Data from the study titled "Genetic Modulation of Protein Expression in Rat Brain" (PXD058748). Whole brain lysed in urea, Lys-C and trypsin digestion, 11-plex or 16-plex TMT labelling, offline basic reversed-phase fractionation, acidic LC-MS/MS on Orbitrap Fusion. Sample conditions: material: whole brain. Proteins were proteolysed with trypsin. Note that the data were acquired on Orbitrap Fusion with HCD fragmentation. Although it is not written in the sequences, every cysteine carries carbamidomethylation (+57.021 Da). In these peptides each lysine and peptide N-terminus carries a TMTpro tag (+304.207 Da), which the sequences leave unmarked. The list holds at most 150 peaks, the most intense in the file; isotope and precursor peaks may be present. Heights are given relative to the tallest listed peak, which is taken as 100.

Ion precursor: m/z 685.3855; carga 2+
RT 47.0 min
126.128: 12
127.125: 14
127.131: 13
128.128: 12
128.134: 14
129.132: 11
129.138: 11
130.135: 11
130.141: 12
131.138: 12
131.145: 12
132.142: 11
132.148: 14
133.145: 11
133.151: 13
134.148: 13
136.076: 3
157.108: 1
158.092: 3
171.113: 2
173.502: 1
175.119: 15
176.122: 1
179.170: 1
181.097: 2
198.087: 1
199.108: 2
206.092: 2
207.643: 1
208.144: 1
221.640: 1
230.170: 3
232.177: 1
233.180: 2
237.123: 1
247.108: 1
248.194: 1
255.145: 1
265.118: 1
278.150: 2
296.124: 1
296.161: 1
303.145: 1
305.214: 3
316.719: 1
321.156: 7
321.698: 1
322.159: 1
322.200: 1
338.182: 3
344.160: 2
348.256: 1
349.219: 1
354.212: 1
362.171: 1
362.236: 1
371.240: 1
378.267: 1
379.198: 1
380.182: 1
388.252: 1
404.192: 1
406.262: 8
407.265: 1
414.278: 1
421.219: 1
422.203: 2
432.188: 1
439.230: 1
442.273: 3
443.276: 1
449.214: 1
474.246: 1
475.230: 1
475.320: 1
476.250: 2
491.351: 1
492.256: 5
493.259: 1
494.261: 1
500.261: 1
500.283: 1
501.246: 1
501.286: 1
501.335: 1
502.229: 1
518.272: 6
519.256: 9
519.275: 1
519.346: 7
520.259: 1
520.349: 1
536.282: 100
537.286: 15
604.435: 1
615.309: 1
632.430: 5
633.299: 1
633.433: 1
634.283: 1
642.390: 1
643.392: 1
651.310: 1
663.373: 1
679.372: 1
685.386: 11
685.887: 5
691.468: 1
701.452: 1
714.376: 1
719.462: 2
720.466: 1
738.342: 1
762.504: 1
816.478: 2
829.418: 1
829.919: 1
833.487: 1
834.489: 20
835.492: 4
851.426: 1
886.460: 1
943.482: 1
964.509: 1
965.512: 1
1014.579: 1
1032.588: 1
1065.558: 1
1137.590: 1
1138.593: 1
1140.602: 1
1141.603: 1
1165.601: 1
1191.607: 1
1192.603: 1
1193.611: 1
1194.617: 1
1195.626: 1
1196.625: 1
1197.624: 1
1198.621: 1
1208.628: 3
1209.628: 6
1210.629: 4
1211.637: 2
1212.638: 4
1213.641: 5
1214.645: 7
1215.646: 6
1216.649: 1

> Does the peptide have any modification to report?
No, there is none to report.

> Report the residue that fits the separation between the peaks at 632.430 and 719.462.
The gap equals 87.032 and corresponds to serine (S), which has a residue mass of 87.032.

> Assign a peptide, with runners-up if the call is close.
TLLSDPTYR
Probability: 0.99

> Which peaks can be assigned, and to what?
{"126.13": "reporter", "127.13": "reporter", "127.13": "reporter", "128.13": "reporter", "128.13": "reporter", "129.13": "reporter", "129.14": "reporter", "130.14": "reporter", "130.14": "reporter", "131.14": "reporter", "131.15": "reporter", "132.14": "reporter", "132.15": "reporter", "133.15": "reporter", "133.15": "reporter", "134.15": "reporter", "136.08": "imm Y", "157.11": "y1-H2O", "158.09": "y1-NH3", "171.11": "internal-PT-CO", "175.12": "y1", "176.12": "y1 13C", "181.10": "internal-PT-H2O", "199.11": "internal-PT", "237.12": "internal-TY-CO", "247.11": "internal-TY-H2O", "265.12": "internal-TY", "305.21": "intact tag", "321.16": "y2-NH3", "322.16": "y2-NH3 13C", "338.18": "y2", "344.16": "internal-PTY-H2O", "362.17": "internal-PTY", "378.27": "a1", "406.26": "b1", "407.27": "b1 13C", "421.22": "y3-H2O", "422.20": "y3-NH3", "439.23": "y3", "474.25": "y8-NH3²⁺", "491.35": "a2", "501.34": "b2-H2O", "518.27": "y4-H2O", "519.26": "y4-NH3", "519.28": "y4-H2O 13C", "519.35": "b2", "520.26": "y4-NH3 13C", "520.35": "b2 13C", "536.28": "y4", "537.29": "y4 13C", "604.44": "a3", "632.43": "b3", "633.30": "y5-H2O", "633.43": "b3 13C", "634.28": "y5-NH3", "651.31": "y5", "685.39": "prec²⁺", "685.89": "prec²⁺ 13C", "691.47": "a4", "701.45": "b4-H2O", "719.46": "b4", "720.47": "b4 13C", "738.34": "y6", "816.48": "b5-H2O", "834.49": "b5", "835.49": "b5 13C", "851.43": "y7", "964.51": "y8", "965.51": "y8 13C", "1014.58": "b7-H2O", "1032.59": "b7"}

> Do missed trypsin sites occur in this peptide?
Count: 0.

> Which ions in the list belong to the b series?
b1, b2, b3, b4, b5 and b7.

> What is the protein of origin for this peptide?
Stress-induced-phosphoprotein 1 (Stip1, O35814), residues 145 to 153.